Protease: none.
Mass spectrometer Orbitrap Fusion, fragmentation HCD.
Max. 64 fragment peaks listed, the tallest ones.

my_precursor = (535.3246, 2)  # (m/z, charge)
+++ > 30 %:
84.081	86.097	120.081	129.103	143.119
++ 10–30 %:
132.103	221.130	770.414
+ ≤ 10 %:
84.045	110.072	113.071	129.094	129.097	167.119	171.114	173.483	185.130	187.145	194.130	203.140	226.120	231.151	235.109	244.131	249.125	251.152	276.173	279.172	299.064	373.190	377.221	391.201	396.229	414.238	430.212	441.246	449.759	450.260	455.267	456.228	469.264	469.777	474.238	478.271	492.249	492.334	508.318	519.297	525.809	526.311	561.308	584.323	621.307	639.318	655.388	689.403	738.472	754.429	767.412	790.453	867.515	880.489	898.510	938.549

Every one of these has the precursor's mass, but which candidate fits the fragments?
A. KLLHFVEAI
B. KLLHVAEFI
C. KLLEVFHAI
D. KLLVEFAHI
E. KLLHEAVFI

A, that is, KLLHFVEAI.

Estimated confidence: strong, 90%
Matched peaks: {"84.045": "imm. E-H2O", "84.081": "imm. K-NH3", "86.097": "imm. L/I", "110.072": "imm. H", "120.081": "imm. F", "132.103": "y(1)", "185.130": "y(2)-H2O", "203.140": "y(2)", "469.777": "b(8)²⁺", "492.334": "b(4)", "738.472": "b(6)", "867.515": "b(7)", "938.549": "b(8)"}
Likely interfering peptide: GLKDFKTFL (2+, m/z 534.81): b(2) 171.114, y(2) 279.172, b(4) 414.238, y(4) 508.318, b(5) 561.308, y(5) 655.388, b(6) 689.403, y(6) 770.414, b(7) 790.453, y(7) 898.510